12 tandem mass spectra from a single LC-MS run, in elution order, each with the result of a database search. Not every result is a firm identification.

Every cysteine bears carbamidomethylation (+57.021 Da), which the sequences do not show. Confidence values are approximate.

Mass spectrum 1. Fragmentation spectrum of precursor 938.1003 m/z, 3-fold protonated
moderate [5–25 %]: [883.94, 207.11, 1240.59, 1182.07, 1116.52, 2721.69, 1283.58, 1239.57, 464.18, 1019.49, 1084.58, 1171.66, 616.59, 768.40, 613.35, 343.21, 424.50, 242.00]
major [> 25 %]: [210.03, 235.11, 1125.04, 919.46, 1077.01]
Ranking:
#1 YAVDNPDEAAGIVVDN(deam)GGQDENHQKR (40%)
#2 YAVDNPDEAAGIVVDNGGQDEN(deam)HQKR (10%)
#3 something unlisted (50%)
Marked peaks, assuming the first: 1283.58 y11, 883.94 y16++, 919.46 y17++, 1019.49 y19++, 1077.01 y20++, 235.11 b2, 1116.52 y21-H2O++, 207.11 a2

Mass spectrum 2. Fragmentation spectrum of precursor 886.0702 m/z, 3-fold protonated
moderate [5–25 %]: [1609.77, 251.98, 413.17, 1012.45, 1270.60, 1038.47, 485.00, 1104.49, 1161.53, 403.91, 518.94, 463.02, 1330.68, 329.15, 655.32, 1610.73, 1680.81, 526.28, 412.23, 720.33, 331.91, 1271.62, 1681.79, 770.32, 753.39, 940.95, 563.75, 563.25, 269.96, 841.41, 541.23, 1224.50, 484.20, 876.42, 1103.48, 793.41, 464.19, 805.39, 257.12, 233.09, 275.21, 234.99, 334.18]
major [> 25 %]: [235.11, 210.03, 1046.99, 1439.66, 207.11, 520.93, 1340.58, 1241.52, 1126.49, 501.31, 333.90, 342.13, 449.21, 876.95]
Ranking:
#1 YAVDNPDEAAGIVVDNGGQDENHQK via the M+1 peak (99%)
Share of listed intensity explained: 60%
Marked peaks: 412.23 y3, 526.28 y4, 655.32 y5, 1012.45 y9, 1126.49 y10, 563.75 y10++, 1241.52 y11, 1340.58 y12, 1439.66 y13, 720.33 y13++, 1609.77 y15, 805.39 y15++, 1680.81 y16, 876.42 y17++, 940.95 y18++, 1046.99 y20++, 1161.53 y22++, 235.11 b2, 334.18 b3, 449.21 b4, 563.25 b5, 1103.48 b11, 1224.50 y11-NH3, 1038.47 y20-NH3++, 207.11 a2, 329.15 int VDN, 342.13 int PDE, 413.17 int PDEA, 541.23 int PDEAAG

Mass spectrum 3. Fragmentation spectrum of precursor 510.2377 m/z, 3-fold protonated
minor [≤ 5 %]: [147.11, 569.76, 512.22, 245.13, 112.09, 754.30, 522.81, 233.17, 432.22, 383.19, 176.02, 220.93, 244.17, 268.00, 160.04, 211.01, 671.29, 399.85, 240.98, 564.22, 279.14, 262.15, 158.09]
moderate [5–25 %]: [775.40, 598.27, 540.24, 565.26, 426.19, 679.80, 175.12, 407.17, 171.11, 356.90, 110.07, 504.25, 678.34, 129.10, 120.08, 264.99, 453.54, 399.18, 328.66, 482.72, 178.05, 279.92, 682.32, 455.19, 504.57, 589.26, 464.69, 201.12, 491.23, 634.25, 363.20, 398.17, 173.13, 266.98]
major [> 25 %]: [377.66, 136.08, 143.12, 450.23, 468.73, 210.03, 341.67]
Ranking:
#1 GIYPAVDPLDSTSR + a calcium ion in place of two protons (+37.947 Da) (site open) (90%)
Marked peaks: 175.12 y1, 262.15 y2, 363.20 y3, 450.23 y4, 565.26 y5, 775.40 y7, 464.69 y8++, 598.27 y11++, 399.18 y11+++, 679.80 y12++, 453.54 y12+++, 491.23 y13+++, 171.11 b2, 754.30 b7, 158.09 y1-NH3, 245.13 y2-NH3, 432.22 y4-H2O, 589.26 y11-H2O++, 671.29 y12-NH3++, 143.12 a2, 112.09 imm(R-NH3), 136.08 imm(Y)

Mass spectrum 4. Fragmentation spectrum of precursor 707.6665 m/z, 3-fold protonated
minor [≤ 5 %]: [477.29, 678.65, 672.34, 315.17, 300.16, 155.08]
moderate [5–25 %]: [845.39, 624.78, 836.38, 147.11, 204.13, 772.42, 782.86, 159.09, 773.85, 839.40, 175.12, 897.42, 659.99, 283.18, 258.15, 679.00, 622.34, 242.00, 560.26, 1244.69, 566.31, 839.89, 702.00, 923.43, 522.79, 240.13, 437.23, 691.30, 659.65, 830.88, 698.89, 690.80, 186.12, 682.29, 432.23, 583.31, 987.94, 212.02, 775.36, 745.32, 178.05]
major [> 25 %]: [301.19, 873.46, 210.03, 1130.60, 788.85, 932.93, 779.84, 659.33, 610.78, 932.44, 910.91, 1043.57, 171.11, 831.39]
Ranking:
#1 SGLGELALPENEPGSSIMPGK + a calcium ion in place of two protons (+37.947 Da) (site open) (90%)
Marked peaks: 147.11 y1, 204.13 y2, 301.19 y3, 432.23 y4, 873.46 y9, 437.23 y9++, 690.80 y13++, 782.86 y15++, 839.40 y16++, 932.44 y18++, 659.65 y19+++, 258.15 b3, 315.17 b4, 186.12 y2-H2O, 283.18 y3-H2O, 773.85 y15-H2O++, 830.88 y16-NH3++, 923.43 y18-H2O++, 240.13 b3-H2O, 702.00 parent-NH3+++, 300.16 int LGE, 691.30 y13++ iso1, 932.93 y18++ iso1

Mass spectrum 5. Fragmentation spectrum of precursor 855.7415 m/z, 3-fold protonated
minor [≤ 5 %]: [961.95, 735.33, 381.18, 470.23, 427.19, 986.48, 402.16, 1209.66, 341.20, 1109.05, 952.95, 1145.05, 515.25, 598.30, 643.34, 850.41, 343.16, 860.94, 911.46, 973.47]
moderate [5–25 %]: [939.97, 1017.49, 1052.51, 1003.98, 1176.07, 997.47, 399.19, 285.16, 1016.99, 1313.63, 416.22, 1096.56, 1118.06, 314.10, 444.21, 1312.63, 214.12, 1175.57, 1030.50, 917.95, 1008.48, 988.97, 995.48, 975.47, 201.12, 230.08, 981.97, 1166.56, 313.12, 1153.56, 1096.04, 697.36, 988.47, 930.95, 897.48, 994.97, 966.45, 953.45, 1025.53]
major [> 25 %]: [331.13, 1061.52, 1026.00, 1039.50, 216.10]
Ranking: none found

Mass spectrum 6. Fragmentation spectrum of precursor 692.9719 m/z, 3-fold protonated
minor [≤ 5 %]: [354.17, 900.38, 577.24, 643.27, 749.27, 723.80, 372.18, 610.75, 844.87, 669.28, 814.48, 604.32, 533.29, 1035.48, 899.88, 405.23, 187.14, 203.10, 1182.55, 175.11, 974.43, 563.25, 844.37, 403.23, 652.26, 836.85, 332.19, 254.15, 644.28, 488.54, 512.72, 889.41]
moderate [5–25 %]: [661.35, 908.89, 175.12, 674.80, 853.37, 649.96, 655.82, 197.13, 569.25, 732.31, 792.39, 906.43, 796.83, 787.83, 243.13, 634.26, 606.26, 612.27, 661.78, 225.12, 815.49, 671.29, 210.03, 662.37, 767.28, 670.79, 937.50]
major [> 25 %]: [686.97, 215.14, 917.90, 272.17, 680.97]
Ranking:
#1 EIELEDKFENMGAQMVR plus a calcium ion in place of two protons (+37.947 Da), site not determined (90%)
Marked peaks: 175.12 y1, 405.23 y3, 533.29 y4, 604.32 y5, 661.35 y6, 792.39 y7, 906.43 y8, 1035.48 y9, 1182.55 y10, 655.82 y11++, 796.83 y13++, 853.37 y14++, 569.25 y14+++, 917.90 y15++, 612.27 y15+++, 974.43 y16++, 649.96 y16+++, 243.13 b2, 372.18 b3, 652.26 b5, 767.28 b6, 643.27 b10++, 836.85 b14++, 889.41 y8-NH3, 787.83 y13-H2O++, 844.37 y14-H2O++, 844.87 y14-NH3++, 908.89 y15-H2O++, 225.12 b2-H2O, 354.17 b3-H2O, 749.27 b6-H2O, 512.72 b8-H2O++, 577.24 b9-H2O++, 634.26 b10-H2O++, 215.14 a2, 686.97 parent-H2O+++

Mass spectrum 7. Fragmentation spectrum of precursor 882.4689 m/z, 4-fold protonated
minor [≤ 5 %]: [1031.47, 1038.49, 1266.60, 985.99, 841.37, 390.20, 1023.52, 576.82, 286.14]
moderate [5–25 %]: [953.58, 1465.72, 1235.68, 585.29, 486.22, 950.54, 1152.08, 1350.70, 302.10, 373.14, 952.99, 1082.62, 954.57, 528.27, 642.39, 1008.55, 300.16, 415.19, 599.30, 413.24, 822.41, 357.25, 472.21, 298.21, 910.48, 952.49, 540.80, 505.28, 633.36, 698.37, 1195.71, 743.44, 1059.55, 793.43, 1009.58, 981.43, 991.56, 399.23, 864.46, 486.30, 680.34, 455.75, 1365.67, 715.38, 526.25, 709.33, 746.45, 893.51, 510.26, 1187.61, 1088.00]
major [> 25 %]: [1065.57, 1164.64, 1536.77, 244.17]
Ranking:
#1 WGVSAAAPVAVAAAGGAAAAPAEEKTEFDVILAAAGDK via the M+3 peak (45%)
#2 something unlisted (55%)
Marked peaks: 390.20 y4, 952.49 y18++, 1023.52 y20++, 910.48 b10, 952.99 y18++ iso1

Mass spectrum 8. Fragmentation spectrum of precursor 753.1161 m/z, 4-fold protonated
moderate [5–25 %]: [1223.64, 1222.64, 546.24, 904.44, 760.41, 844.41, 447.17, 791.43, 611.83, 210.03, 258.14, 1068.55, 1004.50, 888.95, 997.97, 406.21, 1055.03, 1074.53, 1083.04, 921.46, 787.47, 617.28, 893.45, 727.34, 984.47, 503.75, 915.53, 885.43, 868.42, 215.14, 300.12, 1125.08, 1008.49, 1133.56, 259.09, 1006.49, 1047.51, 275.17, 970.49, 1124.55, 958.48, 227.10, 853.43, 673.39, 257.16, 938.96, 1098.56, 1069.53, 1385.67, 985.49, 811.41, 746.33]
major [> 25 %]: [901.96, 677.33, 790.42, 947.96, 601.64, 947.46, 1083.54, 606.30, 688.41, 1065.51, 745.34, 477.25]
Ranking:
#1 TSEEVAQVGTISAN(deam)GEKEIGSMIAEAMQK (85%)
#2 something unlisted (15%)
Share of listed intensity explained: 51%
Marked peaks: 275.17 y2, 406.21 y3, 477.25 y4, 606.30 y5, 677.33 y6, 790.42 y7, 921.46 y8, 1008.49 y9, 1065.51 y10, 811.41 y15++, 904.44 y17++, 947.96 y18++, 1004.50 y19++, 1055.03 y20++, 1083.54 y21++, 447.17 b4, 546.24 b5, 617.28 b6, 745.34 b7, 844.41 b8, 257.16 y2-H2O, 258.14 y2-NH3, 1047.51 y10-H2O, 938.96 y18-H2O++, 1074.53 y21-H2O++, 1124.55 y22-NH3++, 300.12 b3-H2O, 984.47 b10-H2O, 215.14 int TI, 259.09 int EE

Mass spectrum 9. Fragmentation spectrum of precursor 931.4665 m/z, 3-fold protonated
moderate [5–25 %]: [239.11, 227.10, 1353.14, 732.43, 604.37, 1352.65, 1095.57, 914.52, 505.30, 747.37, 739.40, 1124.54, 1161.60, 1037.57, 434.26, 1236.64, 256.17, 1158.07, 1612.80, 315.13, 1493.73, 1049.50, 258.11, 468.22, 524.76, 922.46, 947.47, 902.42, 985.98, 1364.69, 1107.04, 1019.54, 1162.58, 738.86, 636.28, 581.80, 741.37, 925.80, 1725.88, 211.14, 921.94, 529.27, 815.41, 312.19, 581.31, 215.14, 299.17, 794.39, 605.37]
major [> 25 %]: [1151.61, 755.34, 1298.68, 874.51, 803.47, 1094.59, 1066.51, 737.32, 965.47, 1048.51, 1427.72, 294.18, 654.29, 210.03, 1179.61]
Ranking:
#1 THTQDATPLTLGQEFGGYAAQVASSIK via the M+1 peak (99%)
Share of listed intensity explained: 78%
Marked peaks: 434.26 y4, 505.30 y5, 604.37 y6, 732.43 y7, 803.47 y8, 874.51 y9, 1037.57 y10, 1094.59 y11, 1151.61 y12, 1298.68 y13, 1427.72 y14, 1612.80 y16, 1725.88 y17, 239.11 b2, 468.22 b4, 654.29 b6, 755.34 b7, 965.47 b9, 1066.51 b10, 1179.61 b11, 1236.64 b12, 1364.69 b13, 1493.73 b14, 747.37 b14++, 1019.54 y10-H2O, 636.28 b6-H2O, 737.32 b7-H2O, 947.47 b9-H2O, 1048.51 b10-H2O, 1049.50 b10-NH3, 524.76 b10-H2O++, 1161.60 b11-H2O, 581.31 b11-H2O++, 581.80 b11-NH3++, 738.86 b14-NH3++, 985.98 b19-H2O++, 211.14 int PL, 215.14 int LT, 258.11 int QE, 294.18 int TPL-H2O, 299.17 int LGQ, 312.19 int TPL, 315.13 int QDA

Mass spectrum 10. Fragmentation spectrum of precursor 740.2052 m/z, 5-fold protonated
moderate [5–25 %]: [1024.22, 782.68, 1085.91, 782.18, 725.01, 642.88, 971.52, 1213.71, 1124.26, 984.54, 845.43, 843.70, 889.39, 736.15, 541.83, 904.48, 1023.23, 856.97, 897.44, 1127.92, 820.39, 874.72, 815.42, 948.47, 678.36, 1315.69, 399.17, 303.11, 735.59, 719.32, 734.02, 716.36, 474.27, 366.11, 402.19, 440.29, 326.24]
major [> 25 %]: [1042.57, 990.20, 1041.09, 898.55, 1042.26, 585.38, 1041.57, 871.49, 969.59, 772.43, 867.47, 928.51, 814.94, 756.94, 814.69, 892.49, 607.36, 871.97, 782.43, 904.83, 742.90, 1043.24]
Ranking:
#1 IVLNMGVGEATADSKKPTVAAEDLAMIAGQKPVITR via the M+2 peak (85%)
#2 something unlisted (15%)
Share of listed intensity explained: 35%
Marked peaks: 585.38 y5, 898.55 y8, 969.59 y9, 541.83 y10++, 1213.71 y11, 607.36 y11++, 642.88 y12++, 756.94 y14++, 856.97 y16++, 892.49 y17++, 1041.09 y20++, 990.20 y29+++, 1023.23 y30+++, 1085.91 y32+++, 326.24 b3, 440.29 b4, 303.11 int NMG

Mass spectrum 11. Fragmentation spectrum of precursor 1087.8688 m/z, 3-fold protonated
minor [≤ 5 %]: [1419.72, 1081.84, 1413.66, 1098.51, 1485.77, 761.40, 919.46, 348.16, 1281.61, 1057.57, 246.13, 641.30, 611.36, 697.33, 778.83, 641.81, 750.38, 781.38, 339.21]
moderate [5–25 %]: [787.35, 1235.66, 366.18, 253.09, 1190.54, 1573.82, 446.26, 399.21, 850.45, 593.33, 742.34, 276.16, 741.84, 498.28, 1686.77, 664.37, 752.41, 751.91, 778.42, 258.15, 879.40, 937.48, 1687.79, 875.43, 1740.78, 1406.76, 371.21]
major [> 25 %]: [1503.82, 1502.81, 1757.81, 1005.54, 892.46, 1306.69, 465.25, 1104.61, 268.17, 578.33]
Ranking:
#1 DHIVISNASCTTNCLAPVAMVLNNAFGIEK via the M+2 peak (99%)
Share of listed intensity explained: 85%
Marked peaks: 276.16 y2, 446.26 y4, 593.33 y5, 664.37 y6, 778.42 y7, 892.46 y8, 1005.54 y9, 1104.61 y10, 1235.66 y11, 1306.69 y12, 1502.81 y14, 751.91 y14++, 253.09 b2, 366.18 b3, 465.25 b4, 578.33 b5, 850.45 b8, 937.48 b9, 1413.66 b13, 787.35 b14++, 1686.77 b15, 1757.81 b16, 879.40 b16++, 258.15 y2-H2O, 875.43 y8-NH3, 761.40 b7-H2O, 919.46 b9-H2O, 1281.61 b12-H2O, 641.30 b12-H2O++, 778.83 b14-NH3++, 1740.78 b16-NH3, 268.17 int APV, 339.21 int APVA, 399.21 int PVAM, 498.28 int PVAMV, 611.36 int PVAMVL, 752.41 y14++ iso1, 1503.82 y14 iso1

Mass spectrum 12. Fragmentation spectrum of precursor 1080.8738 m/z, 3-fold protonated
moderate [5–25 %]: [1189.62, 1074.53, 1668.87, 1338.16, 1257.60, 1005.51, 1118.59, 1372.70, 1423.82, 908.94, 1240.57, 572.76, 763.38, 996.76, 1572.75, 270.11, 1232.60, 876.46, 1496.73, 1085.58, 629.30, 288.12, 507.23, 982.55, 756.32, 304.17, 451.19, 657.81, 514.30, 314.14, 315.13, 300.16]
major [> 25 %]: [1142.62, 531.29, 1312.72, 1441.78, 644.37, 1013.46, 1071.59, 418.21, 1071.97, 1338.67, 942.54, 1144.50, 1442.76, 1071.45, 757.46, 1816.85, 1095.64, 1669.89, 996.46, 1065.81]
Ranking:
#1 TPDEQNATGVMIGSGIGGIEGIAENALILNER via the M+1 peak (90%)
Share of listed intensity explained: 56%
Marked peaks: 304.17 y2, 418.21 y3, 531.29 y4, 644.37 y5, 757.46 y6, 942.54 y8, 1071.59 y9, 1142.62 y10, 1312.72 y12, 1441.78 y13, 1668.87 y16, 314.14 b3, 756.32 b7, 1013.46 b10, 1144.50 b11, 1257.60 b12, 1240.57 b12-NH3, 1074.53 parent-H2O+++, 300.16 int GIE, 1669.89 y16 iso1

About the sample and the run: Proteins were proteolysed with trypsin. Analysis was carried out on Q Exactive.